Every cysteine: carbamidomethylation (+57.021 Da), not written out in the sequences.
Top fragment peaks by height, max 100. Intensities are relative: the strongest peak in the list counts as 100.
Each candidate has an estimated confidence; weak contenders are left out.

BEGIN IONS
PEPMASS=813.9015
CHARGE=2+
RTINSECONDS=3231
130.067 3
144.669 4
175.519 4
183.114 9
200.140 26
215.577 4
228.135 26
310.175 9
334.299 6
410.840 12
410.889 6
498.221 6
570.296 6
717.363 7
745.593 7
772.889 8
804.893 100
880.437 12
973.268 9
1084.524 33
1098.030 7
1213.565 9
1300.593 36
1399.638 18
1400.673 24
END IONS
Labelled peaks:
y4	570.296
y5	717.363
y6	880.437
y8	1084.524
y9	1213.565
y10	1300.593
y11	1399.638
b2	228.135
b3-NH3	310.175
a2	200.140
parent-H2O(2+)	804.893
Best hit: QVVSEGFYFYM[+15.9949]LK
Confidence: firm
Chemical formula: C78H111N15O21S
Mass error: +5.2 ppm
Intensity explained: 72%
Protein match: V(D)J recombination-activating protein 2 (RAG2, P55895)
Location: 337-349

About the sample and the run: In terms of species, the sample is from Homo sapiens. The digesting enzyme was trypsin. Fragmentation was carried out by HCD.